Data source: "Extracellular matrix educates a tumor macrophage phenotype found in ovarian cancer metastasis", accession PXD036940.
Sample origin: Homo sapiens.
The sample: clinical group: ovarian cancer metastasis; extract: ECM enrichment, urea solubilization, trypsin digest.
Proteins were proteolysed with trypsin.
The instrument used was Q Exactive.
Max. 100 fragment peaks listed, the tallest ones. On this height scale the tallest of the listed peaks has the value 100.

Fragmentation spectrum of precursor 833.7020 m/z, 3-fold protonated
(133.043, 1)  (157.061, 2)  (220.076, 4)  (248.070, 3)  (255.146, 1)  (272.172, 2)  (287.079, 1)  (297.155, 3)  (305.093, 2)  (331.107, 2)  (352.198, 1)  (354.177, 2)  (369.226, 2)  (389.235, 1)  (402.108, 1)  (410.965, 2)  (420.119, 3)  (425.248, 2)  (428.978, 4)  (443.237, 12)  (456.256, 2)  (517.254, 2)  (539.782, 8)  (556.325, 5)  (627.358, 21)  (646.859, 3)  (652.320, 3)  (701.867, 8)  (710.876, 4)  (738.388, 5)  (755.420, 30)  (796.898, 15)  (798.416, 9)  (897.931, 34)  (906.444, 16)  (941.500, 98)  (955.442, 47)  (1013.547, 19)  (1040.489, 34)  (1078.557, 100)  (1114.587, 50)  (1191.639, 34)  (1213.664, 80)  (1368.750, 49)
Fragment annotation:
133.043	a1
220.076	a2
248.070	b2
255.146	y2-NH3
272.172	y2
287.079	b3-H2O
305.093	b3
352.198	int(TLH)
402.108	b4-H2O
420.119	b4
443.237	y4
539.782	y9++
556.325	y5
627.358	y6
701.867	y12-H2O++
710.876	y12++
738.388	y7-NH3
755.420	y7
796.898	y14++
897.931	y16++
941.500	y8
955.442	y17++
1040.489	y19++
1078.557	y9
1191.639	y10
Best candidate: C[Carbamidomethyl]SGDGLDSDGN[Deamidated]QTLHWQAIGNPR
Conf.: fairly high, 90%
Other contenders: C[Carbamidomethyl]SGDGLDSDGNQ[Deamidated]TLHWQAIGNPR, very low, 5%
The doubt is over which residue is modified.
Formula: C102H155N33O39S
Calculated mass: 2498.0881 Da
Precursor mass error: -1.6 ppm
Share of listed intensity explained: 65%
Backbone bonds with an ion: 15 of 22
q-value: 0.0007
Protein's organism: Homo sapiens
Residues the ladder does not order: C1-S2, G5-L6, S8-D9, G10-N11, Q12-T13, G20-N21, P22-R23